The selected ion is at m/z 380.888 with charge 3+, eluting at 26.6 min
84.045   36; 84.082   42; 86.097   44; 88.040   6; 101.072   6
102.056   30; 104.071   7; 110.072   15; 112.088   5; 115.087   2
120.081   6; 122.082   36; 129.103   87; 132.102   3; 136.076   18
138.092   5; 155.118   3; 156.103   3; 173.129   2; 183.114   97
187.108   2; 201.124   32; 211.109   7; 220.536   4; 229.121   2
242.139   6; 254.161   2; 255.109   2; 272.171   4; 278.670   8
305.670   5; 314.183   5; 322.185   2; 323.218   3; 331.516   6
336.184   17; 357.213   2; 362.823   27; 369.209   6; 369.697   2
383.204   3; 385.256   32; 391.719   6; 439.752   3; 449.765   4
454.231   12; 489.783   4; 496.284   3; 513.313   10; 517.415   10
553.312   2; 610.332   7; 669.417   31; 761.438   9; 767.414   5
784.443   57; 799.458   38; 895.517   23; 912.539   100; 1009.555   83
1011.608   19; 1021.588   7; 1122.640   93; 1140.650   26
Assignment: EVKDRQPRL (confidence 0.99)
PTMs: none
Theoretical neutral mass: 1139.6411 Da
Backbone bonds with an ion: 7 of 8
Organism: Homo sapiens
Observed mass: 1139.642 Da
Fragment assignments: imm. E-H2O (84.045), imm. K-NH3 (84.082), imm. L/I (86.097), imm. D (88.040), imm. Q (101.072), a1 (102.056), imm. R-NH3 (112.088), y1 (132.102), a2 (201.124), b2-H2O (211.109), b2 (229.121), PR internal (254.161), b5-H2O^2+ (305.670), b3 (357.213), b6-H2O^2+ (369.697), y3 (385.256), b4-H2O (454.231), y4-NH3 (496.284), y4 (513.313), b5-H2O (610.332), y5 (669.417), y6-NH3 (767.414), y6 (784.443), y7-NH3 (895.517), y7 (912.539), b8 (1009.555), y8 (1011.608), precursor (1140.650)

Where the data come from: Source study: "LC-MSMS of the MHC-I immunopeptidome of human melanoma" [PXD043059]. The sample was prepared from Homo sapiens. A protease was not used on the sample before the peptides were measured. Acquired on orbitrap.